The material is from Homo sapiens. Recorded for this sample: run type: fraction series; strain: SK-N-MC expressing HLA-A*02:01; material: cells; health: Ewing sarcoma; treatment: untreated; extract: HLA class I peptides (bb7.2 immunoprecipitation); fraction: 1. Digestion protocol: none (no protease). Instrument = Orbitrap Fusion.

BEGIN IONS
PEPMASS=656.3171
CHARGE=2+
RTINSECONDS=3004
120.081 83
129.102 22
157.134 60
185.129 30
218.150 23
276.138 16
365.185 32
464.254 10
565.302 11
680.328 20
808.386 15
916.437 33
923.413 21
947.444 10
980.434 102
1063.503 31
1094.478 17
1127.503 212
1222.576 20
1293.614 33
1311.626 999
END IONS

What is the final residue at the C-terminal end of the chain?
A = alanine.

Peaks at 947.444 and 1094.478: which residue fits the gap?
Peak-to-peak difference 147.034; matches methionine (M) with oxidation, residue mass 147.035.

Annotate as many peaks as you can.
120.08: imm F; 157.13: a2; 185.13: b2; 218.15: y2; 365.19: y3; 464.25: y4; 565.30: y5; 680.33: y6; 808.39: y7; 916.44: y9-CH4SO; 923.41: y8; 947.44: b9; 980.43: y9; 1063.50: y10-CH4SO; 1094.48: b10; 1127.50: y10; 1222.58: b11; 1311.63: p

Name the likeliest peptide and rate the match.
1. ALFGDQDTVM(ox)KA | 99%

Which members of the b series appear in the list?
b2, b9, b10 and b11.

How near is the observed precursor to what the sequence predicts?
Since the calculated m/z is 656.3161, the error works out to +1.5 ppm.

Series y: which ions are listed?
y2, y3, y4, y5, y6, y7, y8, y9 and y10.

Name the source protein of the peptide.
Transcription factor SOX-6 (SOX6, P35712), residues 488 to 499.